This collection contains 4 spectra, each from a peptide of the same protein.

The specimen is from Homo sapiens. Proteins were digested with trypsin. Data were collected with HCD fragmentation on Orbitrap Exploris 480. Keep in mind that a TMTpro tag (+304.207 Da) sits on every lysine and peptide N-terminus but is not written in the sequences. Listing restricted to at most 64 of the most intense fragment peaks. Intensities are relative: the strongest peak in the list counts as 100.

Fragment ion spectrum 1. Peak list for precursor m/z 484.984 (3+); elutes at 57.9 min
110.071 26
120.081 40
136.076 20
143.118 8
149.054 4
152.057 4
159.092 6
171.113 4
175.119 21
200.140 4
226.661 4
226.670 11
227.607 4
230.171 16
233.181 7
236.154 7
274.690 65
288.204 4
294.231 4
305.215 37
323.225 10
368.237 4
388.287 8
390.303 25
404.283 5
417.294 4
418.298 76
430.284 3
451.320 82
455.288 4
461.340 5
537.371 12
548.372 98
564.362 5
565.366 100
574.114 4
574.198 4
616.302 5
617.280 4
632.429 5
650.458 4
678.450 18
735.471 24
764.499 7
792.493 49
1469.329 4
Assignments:
y(1) +K 451.320
y(2) +P 548.372
y(2)(2+) 274.690
b(1) +L 418.298
b(2) +F 565.366
b(3) +I 678.450
b(4) +G 735.471
b(5) +G 792.493
a(1) 390.303
a(2) 537.371
a(3) 650.458
a(5) 764.499
internal IG-CO 143.118
internal IG 171.113
imm(F) 120.081
cleaved tag 305.215
Leading candidate: LFIGGIPK (0.99)

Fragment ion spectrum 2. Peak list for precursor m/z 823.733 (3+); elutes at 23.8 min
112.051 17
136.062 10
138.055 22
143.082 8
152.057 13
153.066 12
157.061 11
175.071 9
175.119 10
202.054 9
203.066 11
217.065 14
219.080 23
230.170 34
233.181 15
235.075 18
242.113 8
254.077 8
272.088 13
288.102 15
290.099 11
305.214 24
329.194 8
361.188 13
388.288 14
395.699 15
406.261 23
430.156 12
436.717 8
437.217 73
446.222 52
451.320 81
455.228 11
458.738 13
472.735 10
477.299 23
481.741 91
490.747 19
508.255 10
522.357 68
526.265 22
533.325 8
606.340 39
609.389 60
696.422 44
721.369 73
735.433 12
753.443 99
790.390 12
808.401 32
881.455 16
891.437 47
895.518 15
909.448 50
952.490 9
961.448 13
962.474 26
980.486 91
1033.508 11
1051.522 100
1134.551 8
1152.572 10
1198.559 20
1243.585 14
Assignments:
y(1) +K 451.320
y(2) +A 522.357
y(3) +S 609.389
y(4) +S 696.422
y(5) +G 753.443
y(7) +AA 895.518
b(1) +T 406.261
b(2) +A 477.299
b(3) +E 606.340
b(4) +D 721.369
b(5) +S 808.401
b(6) +T 909.448
b(7) +A 980.486
b(8) +A 1051.522
b(9) +M[Oxidation] 1198.559
y(5)-H2O 735.433
b(5)-H2O 790.390
b(6)-H2O 891.437
b(7)-H2O 962.474
b(8)-H2O 1033.508
a(6) 881.455
a(7) 952.490
internal AA 143.082
internal SS-H2O 157.061
internal SS 175.071
internal DS 203.066
internal M[Oxidation]S-H2O 217.065
internal AM[Oxidation] 219.080
internal M[Oxidation]S 235.075
internal SSD-H2O 272.088
internal SSD 290.099
cleaved tag 305.214
Leading candidate: TAEDSTAAM[Oxidation]SSDSAAGSSAK (0.99)

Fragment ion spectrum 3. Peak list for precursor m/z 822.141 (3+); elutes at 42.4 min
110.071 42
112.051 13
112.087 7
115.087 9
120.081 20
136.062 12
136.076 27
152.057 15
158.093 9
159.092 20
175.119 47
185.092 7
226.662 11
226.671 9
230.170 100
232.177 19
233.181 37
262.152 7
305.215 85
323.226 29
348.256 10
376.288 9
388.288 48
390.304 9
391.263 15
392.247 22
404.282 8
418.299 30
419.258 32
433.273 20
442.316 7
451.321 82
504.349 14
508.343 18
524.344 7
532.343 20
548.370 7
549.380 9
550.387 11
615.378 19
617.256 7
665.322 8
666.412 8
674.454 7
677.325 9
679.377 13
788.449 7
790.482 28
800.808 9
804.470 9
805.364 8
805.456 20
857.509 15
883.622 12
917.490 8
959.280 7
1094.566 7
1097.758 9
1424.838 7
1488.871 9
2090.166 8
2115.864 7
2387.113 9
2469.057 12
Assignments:
y(1) +K 451.321
y(2) +K 883.622
y(2)(2+) 442.316
y(4) +TI 1097.758
y(4)(2+) 549.380
b(1) +N 419.258
b(2) +L 532.343
b(3) +M[Oxidation] 679.377
b(3)-CH4SO 615.378
b(5)-CH4SO 857.509
a(1) 391.263
a(2) 504.349
p-CH4SO(3+) 800.808
cleaved tag 305.215
Leading candidate: NLM[Oxidation]IETTEDTIKK (0.99)

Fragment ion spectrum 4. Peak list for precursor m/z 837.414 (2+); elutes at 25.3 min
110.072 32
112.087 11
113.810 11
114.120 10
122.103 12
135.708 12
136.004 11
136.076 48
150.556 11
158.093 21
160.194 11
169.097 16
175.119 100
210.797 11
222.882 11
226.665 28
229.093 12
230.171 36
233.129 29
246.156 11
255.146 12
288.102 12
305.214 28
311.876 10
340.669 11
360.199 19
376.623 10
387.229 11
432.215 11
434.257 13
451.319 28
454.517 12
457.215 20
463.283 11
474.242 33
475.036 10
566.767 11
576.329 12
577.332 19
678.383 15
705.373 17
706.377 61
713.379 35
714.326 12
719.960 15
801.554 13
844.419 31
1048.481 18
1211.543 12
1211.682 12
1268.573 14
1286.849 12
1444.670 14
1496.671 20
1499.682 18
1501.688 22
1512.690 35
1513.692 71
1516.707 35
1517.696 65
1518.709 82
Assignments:
y(1) +R 175.119
y(3) +GQ 360.199
y(4) +N 474.242
y(9) 1048.481
y(10) +Y 1211.543
y(11) +G 1268.573
b(2) +TG 463.283
b(4) +YS 713.379
b(5) +M 844.419
y(1)-NH3 158.093
y(4)-NH3 457.215
imm(R-NH3) 112.087
imm(Y) 136.076
cleaved tag 305.214
Leading candidate: TGYSMVQENGQR (0.99)

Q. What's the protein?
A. RNA-binding protein 47 (RBM47, A0AV96).

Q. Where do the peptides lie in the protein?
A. TAEDSTAAMSSDSAAGSSAK (2-21), TGYSMVQENGQR (42-53), LFIGGIPK (153-160), NLMIETTEDTIKK (252-264).

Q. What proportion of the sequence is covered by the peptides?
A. Residues covered: 53; residues in the protein: 593; coverage: 9%.